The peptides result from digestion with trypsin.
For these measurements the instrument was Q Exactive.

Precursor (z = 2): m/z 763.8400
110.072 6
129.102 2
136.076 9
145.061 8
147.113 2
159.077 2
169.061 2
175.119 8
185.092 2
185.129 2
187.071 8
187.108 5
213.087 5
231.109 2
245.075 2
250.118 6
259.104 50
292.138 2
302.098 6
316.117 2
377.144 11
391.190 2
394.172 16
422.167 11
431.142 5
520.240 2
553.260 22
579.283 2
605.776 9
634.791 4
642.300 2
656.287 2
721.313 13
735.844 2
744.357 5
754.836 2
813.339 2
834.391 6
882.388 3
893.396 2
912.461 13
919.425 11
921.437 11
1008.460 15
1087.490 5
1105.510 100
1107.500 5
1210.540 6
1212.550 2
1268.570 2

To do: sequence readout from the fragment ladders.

The precursor m/z of 763.8400 at charge 2+ translates to a neutral mass of 1525.665 Da.

y series, C-terminal end first, starting from the mass of water plus a proton (19.018):
y1 175.119: +156.101 = R
y3 391.190: +216.071 = a gap consistent with D + T, or E + S
y4 520.240: +129.050 = E
y6 721.313: +201.073 = a gap consistent with N + S
y7 834.391: +113.078 = L/I
y8 921.437: +87.046 = S
y9 1008.460: +87.023 = S
y10 1105.510: +97.050 = P
y11 1268.570: +163.060 = Y
From the last y ion up to MH+: 258.10 = perhaps E + E

From a start of one proton (1.007), the b ions read from the N-terminal end:
b2 145.061: +144.054 = a gap consistent with G + S
b3 259.104: +114.043 = N
b4 422.167: +163.063 = Y
b(n) 893.396: +471.229 = residues not identified by this step

Given the precursor mass, the b ion at 893.396 and the y ion at 721.313 break bonds that are 87.03 apart: S
Given the precursor mass, the b ion at 893.396 and the y ion at 520.240 break bonds that are 114.04 apart: N

Putting the steps together: {144.054}NYPSSLSNE{216.071}R. This is not a full sequence. Each L may be isoleucine.

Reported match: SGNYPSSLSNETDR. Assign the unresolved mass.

144.054 = SG (calculated 144.053)
216.071 = TD (calculated 216.075)
Whole peptide: calculated 1525.664 Da, measured 1525.665.

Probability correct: 99%
Annotation: 175.119 (y(1)), 391.190 (y(3)), 520.240 (y(4)), 721.313 (y(6)), 834.391 (y(7)), 921.437 (y(8)), 1008.460 (y(9)), 1105.510 (y(10)), 553.260 (y(10) 2+), 1268.570 (y(11)), 634.791 (y(11) 2+), 145.061 (b(2)), 259.104 (b(3)), 422.167 (b(4)), 893.396 (b(9)), 1087.490 (y(10)-H2O), 231.109 (a(3)), 394.172 (a(4)), 754.836 (precursor-H2O 2+), 185.092 (int. PS), 136.076 (Imm-Y)